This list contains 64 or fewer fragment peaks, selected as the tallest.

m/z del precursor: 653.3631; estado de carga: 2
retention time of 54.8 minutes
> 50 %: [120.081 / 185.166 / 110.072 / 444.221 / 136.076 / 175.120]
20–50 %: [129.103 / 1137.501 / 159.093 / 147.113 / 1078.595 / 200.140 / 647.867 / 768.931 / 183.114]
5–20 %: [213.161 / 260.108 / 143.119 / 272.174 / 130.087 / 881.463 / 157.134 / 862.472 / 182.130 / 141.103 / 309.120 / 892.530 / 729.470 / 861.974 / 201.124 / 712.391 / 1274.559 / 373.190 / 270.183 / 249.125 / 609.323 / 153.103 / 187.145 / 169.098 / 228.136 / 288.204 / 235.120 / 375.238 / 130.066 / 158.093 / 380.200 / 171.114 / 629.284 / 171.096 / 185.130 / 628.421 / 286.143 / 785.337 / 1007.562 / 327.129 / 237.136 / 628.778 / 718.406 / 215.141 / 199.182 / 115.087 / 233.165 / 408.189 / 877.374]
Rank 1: QVADYTLNLLR
Estimated confidence: 0.99
Modified residues: none
Matched intensity: 19%
Backbone bonds with an ion: 7 of 10
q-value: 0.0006
Measured neutral mass: 1304.712 Da
Cleavage: one end was not made by the enzyme
Peak assignments:
136.08,immonium Y
158.09,y1-NH3
175.12,y1
200.14,a2
228.14,b2
288.20,y2
628.42,y5
729.47,y6
892.53,y7
1007.56,y8
1078.60,y9

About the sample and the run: The protease here was trypsin. Fragmentation by HCD.